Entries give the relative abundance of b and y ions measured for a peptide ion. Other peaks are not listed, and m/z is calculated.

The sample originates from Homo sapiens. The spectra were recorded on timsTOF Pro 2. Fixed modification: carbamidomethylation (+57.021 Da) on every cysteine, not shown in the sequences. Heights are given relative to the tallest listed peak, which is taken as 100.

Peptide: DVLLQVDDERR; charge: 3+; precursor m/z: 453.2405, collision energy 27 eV
pk 288.148 61 y4^2+
pk 328.187 40 b3
pk 331.220 44 y2
pk 459.225 46 y7^2+
pk 460.263 35 y3
pk 515.767 74 y8^2+
pk 569.329 36 b5
pk 572.309 100 y9^2+
pk 575.290 51 y4
pk 789.385 12 y6
pk 917.444 10 y7

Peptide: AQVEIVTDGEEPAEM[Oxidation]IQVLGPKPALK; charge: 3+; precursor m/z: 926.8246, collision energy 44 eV
pk 200.103 51 b2
pk 299.171 100 b3
pk 428.214 26 b4
pk 541.298 33 b5
pk 640.366 46 b6
pk 653.434 28 y6
pk 655.897 62 y12^2+
pk 710.456 28 y7
pk 741.414 9 b7
pk 804.463 43 y15^2+
pk 823.540 55 y8
pk 868.984 46 y16^2+
pk 922.608 31 y9
pk 933.506 46 y17^2+
pk 962.016 43 y18^2+
pk 1019.530 34 y19^2+
pk 1050.667 22 y10
pk 1070.054 65 y20^2+
pk 1119.588 33 y21^2+
pk 1163.751 11 y11
pk 1176.130 39 y22^2+
pk 1240.651 32 y23^2+
pk 1290.185 71 y24^2+
pk 1310.786 11 y12

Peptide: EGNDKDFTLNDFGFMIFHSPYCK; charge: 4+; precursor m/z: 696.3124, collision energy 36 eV
pk 307.143 21 y2
pk 330.135 26 b6^2+
pk 396.179 36 y6^2+
pk 416.141 50 b4
pk 454.193 43 b8^2+
pk 469.713 48 y7^2+
pk 470.207 33 y3
pk 526.255 57 y8^2+
pk 544.236 53 b5
pk 567.260 39 y4
pk 591.775 71 y9^2+
pk 625.270 43 b11^2+
pk 654.292 100 y5
pk 659.263 46 b6
pk 665.310 88 y10^2+
pk 693.820 70 y11^2+
pk 727.315 41 b13^2+
pk 767.354 55 y12^2+
pk 791.350 31 y6
pk 806.332 66 b7
pk 824.868 45 y13^2+
pk 881.889 62 y14^2+
pk 907.379 42 b8
pk 938.419 81 y7
pk 938.431 60 y15^2+
pk 988.955 5 y16^2+
pk 1020.463 46 b9
pk 1051.503 25 y8
pk 1062.490 23 y17^2+
pk 1134.506 29 b10
pk 1182.543 30 y9
pk 1249.533 31 b11
pk 1386.633 38 y11

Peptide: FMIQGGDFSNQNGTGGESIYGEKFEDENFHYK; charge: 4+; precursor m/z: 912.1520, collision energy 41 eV
pk 279.116 67 b2
pk 392.200 42 b3
pk 447.235 55 y3
pk 520.259 64 b4
pk 577.280 65 b5
pk 594.303 69 y4
pk 634.302 66 b6
pk 708.346 67 y5
pk 749.329 53 b7
pk 771.847 67 y12^2+
pk 837.389 48 y6
pk 853.378 81 y13^2+
pk 896.397 34 b8
pk 909.920 100 y14^2+
pk 952.416 40 y7
pk 953.436 74 y15^2+
pk 983.429 59 b9
pk 1017.958 81 y16^2+
pk 1046.468 53 y17^2+
pk 1074.979 36 y18^2+
pk 1081.458 91 y8
pk 1097.472 89 b10
pk 1125.503 64 y19^2+
pk 1154.014 85 y20^2+
pk 1211.035 94 y21^2+
pk 1225.531 38 b11
pk 1339.574 48 b12
pk 1542.686 73 y12

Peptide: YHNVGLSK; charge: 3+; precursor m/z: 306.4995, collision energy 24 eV
pk 234.145 52 y2
pk 301.130 94 b2
pk 347.229 73 y3
pk 404.250 57 y4
pk 415.172 100 b3
pk 514.241 52 b4

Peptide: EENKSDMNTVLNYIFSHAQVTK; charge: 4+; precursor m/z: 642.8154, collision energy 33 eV
pk 347.229 46 y3
pk 385.711 60 y7^2+
pk 459.246 100 y8^2+
pk 474.690 71 b8^2+
pk 475.287 49 y4
pk 515.788 53 y9^2+
pk 525.214 87 b9^2+
pk 546.325 44 y5
pk 597.319 63 y10^2+
pk 654.341 73 y11^2+
pk 683.383 34 y6
pk 688.312 45 b12^2+
pk 703.289 26 b6
pk 710.883 95 y12^2+
pk 760.417 51 y13^2+
pk 770.416 31 y7
pk 834.330 42 b7
pk 899.919 5 b15^2+
pk 917.484 76 y8
pk 933.483 36 y16^2+
pk 943.435 5 b16^2+
pk 948.373 33 b8
pk 1030.568 28 y9
pk 1047.484 40 b18^2+
pk 1049.420 44 b9
pk 1148.489 28 b10
pk 1193.631 41 y10

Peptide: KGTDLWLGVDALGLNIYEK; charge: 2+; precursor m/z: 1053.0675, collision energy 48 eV
pk 276.155 100 y2
pk 439.219 92 y3
pk 515.282 59 b5
pk 666.346 52 y5
pk 701.362 57 b6
pk 814.446 46 b7
pk 836.451 62 y7
pk 871.467 86 b8
pk 949.535 68 y8
pk 970.536 52 b9
pk 1269.684 20 b12
pk 1291.689 42 y12

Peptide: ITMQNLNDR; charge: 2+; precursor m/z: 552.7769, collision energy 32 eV
pk 290.146 32 y2
pk 404.189 60 y3
pk 474.238 32 b4
pk 517.273 39 y4
pk 588.281 25 b5
pk 631.316 100 y5
pk 701.365 23 b6
pk 759.374 63 y6
pk 890.415 48 y7
pk 991.463 70 y8

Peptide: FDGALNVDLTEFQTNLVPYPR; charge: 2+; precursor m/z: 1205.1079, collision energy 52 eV
pk 504.245 85 b5
pk 532.288 100 y4
pk 618.288 54 b6
pk 631.356 64 y5
pk 717.357 96 b7
pk 744.440 64 y6
pk 832.384 79 b8
pk 858.483 37 y7
pk 945.468 59 b9
pk 959.531 49 y8
pk 1046.515 19 b10
pk 1087.589 58 y9
pk 1175.558 62 b11
pk 1450.685 76 b13
pk 1464.748 39 y12
pk 1577.832 46 y13

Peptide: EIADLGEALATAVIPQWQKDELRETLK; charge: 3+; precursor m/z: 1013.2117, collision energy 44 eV
pk 429.198 83 b4
pk 542.282 48 b5
pk 599.304 61 b6
pk 728.346 68 b7
pk 799.383 85 b8
pk 835.947 93 y13^2+
pk 892.489 64 y14^2+
pk 912.467 33 b9
pk 942.023 7 y15^2+
pk 977.541 60 y16^2+
pk 983.504 64 b10
pk 1003.542 45 y8
pk 1063.584 58 y18^2+
pk 1120.126 66 y19^2+
pk 1155.644 78 y20^2+
pk 1220.166 100 y21^2+
pk 1248.677 38 y22^2+
pk 1367.742 23 b14

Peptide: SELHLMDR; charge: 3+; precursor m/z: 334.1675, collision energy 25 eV
pk 290.146 64 y2
pk 336.168 100 y5^2+
pk 421.186 89 y3
pk 534.270 65 y4
pk 784.413 77 y6

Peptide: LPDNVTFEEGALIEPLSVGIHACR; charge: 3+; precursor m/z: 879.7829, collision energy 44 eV
pk 326.171 22 b3
pk 328.668 33 y5^2+
pk 335.150 18 y2
pk 357.179 33 y6^2+
pk 406.187 24 y3
pk 406.713 23 y7^2+
pk 440.214 35 b4
pk 450.229 21 y8^2+
pk 506.771 32 y9^2+
pk 539.282 46 b5
pk 543.246 24 y4
pk 555.298 52 y10^2+
pk 619.819 57 y11^2+
pk 640.330 29 b6
pk 656.330 25 y5
pk 676.361 23 y12^2+
pk 713.351 100 y6
pk 732.903 21 y13^2+
pk 768.422 27 y14^2+
pk 787.398 33 b7
pk 796.932 23 y15^2+
pk 812.420 40 y7
pk 861.454 30 y16^2+
pk 899.452 52 y8
pk 916.441 16 b8
pk 925.975 29 y17^2+
pk 999.509 26 y18^2+
pk 1012.536 27 y9
pk 1045.484 12 b9
pk 1050.033 19 y19^2+
pk 1102.505 41 b10
pk 1109.588 50 y10
pk 1173.542 23 b11
pk 1214.102 20 y22^2+
pk 1232.115 20 b23^2+
pk 1238.631 27 y11
pk 1286.626 28 b12
pk 1351.715 3 y12
pk 1399.710 13 b13
pk 1464.799 17 y13
pk 1528.753 16 b14